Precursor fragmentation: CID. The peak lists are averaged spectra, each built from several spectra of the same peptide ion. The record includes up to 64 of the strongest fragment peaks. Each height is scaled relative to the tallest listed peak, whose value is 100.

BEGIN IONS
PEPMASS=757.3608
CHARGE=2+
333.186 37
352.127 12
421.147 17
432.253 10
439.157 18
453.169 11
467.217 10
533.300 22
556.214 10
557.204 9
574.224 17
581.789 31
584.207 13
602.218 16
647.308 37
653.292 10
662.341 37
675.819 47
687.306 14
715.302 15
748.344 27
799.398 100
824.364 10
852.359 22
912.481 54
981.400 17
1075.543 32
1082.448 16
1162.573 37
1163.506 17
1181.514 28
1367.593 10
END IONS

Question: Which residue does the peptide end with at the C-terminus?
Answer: That is lysine (K).

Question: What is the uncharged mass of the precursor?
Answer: It is 1512.707 Da, since (m/z − 1.00728) × 2 gives that value.

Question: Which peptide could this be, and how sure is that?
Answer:
  YGMSYIHETVWK | high

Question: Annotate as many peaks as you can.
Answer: 333.186: y2, 352.127: b3, 421.147: b4-H2O, 432.253: y3, 439.157: b4, 467.217: int. HETV, 533.300: y4, 574.224: a5, 581.789: y9^2, 584.207: b5-H2O, 602.218: b5, 647.308: y10^2, 662.341: y5, 675.819: y11^2, 687.306: a6, 715.302: b6, 748.344: precursor-H2O^2, 799.398: y6, 824.364: a7, 852.359: b7, 912.481: y7, 981.400: b8, 1075.543: y8, 1082.448: b9, 1162.573: y9, 1163.506: b10-H2O, 1181.514: b10, 1367.593: b11